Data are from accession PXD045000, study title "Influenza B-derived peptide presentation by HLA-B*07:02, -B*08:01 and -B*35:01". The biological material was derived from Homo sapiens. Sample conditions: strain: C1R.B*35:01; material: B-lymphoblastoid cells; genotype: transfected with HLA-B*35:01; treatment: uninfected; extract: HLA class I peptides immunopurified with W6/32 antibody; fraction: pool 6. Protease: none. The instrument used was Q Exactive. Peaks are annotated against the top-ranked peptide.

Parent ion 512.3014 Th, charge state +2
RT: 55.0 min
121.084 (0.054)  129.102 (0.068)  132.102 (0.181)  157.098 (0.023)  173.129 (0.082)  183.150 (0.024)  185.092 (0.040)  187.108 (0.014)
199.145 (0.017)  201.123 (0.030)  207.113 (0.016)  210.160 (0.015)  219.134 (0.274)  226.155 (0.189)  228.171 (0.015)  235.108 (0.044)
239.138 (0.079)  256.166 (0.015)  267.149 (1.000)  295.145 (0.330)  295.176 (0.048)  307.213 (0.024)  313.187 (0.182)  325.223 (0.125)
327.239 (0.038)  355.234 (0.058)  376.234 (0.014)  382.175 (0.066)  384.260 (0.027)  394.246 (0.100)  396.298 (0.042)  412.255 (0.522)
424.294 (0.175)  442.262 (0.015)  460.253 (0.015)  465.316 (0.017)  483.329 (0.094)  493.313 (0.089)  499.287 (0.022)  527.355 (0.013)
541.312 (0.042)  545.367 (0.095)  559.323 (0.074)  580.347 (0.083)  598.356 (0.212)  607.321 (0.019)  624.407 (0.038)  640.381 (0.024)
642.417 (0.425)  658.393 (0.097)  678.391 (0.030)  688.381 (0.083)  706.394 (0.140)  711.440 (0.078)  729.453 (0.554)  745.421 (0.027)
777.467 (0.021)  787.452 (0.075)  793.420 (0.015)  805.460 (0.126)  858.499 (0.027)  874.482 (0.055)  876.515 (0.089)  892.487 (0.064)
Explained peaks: 132.102 y1 +L | 219.134 y2 +S | 545.367 y5 +KVV | 642.417 y6 +P | 729.453 y7 +S | 876.515 y8 +F | 295.145 b2 +FF | 382.175 b3 +S | 607.321 b5 +PK | 706.394 b6 +V | 805.460 b7 +V | 892.487 b8 +S | 201.123 y2-H2O | 527.355 y5-H2O | 624.407 y6-H2O | 711.440 y7-H2O | 858.499 y8-H2O | 688.381 b6-H2O | 787.452 b7-H2O | 874.482 b8-H2O | 267.149 a2 | 777.467 a7 | 157.098 internal SP-CO | 185.092 internal SP | 187.108 internal VS | 199.145 internal VV | 207.113 internal FS-CO | 226.155 internal PK | 228.171 internal KV | 235.108 internal FS | 295.176 internal SPK-H2O | 313.187 internal SPK | 325.223 internal PKV | 327.239 internal KVV | 412.255 internal SPKV | 424.294 internal PKVV | 460.253 internal FSPK
Hits: {"FFSPKVVSL": "99%"}
Modifications: none; Precursor error: +8.0 ppm; Backbone bonds with an ion: 8 of 8; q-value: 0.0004; Precursor neutral mass: 1022.588 Da; Residues whose order the peaks leave open: none